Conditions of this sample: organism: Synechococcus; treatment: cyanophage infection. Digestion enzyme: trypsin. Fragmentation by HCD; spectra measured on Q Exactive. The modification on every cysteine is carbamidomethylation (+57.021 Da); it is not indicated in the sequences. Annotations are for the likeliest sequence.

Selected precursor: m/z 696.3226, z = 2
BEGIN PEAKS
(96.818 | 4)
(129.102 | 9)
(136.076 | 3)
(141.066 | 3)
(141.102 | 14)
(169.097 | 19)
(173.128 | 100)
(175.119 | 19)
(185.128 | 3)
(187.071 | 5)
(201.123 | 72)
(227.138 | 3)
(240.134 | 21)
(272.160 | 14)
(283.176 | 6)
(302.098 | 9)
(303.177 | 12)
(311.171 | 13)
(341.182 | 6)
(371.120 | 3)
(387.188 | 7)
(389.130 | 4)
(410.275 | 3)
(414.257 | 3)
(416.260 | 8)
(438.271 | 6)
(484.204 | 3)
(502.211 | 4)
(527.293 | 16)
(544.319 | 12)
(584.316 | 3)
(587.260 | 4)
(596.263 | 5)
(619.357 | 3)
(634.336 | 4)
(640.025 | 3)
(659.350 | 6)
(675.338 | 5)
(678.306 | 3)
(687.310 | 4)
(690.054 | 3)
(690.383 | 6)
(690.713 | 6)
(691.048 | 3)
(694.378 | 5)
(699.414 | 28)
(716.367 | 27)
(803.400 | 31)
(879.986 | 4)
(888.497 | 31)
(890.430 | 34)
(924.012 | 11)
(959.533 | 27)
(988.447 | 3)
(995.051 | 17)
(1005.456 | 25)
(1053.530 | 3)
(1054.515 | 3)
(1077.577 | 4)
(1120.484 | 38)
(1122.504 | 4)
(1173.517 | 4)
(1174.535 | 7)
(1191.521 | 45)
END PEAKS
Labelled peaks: 173.13 a2; 175.12 y1; 185.13 internal LA; 187.07 internal AD; 201.12 b2; 272.16 b3; 302.10 internal ADD; 303.18 y2; 387.19 b4; 389.13 internal ADDS; 416.26 y3; 484.20 b5-H2O; 502.21 b5; 527.29 y4-NH3; 544.32 y4; 587.26 y11-H2O++; 596.26 y11++; 659.35 y5; 687.31 precursor-H2O++; 716.37 y6; 803.40 y7; 890.43 y8; 1005.46 y9; 1120.48 y10; 1173.52 y11-H2O; 1191.52 y11
Interpretation: SLADDSSGDQLQR (prob. 0.99)
Mods: none
Precursor mass error: -1.3 ppm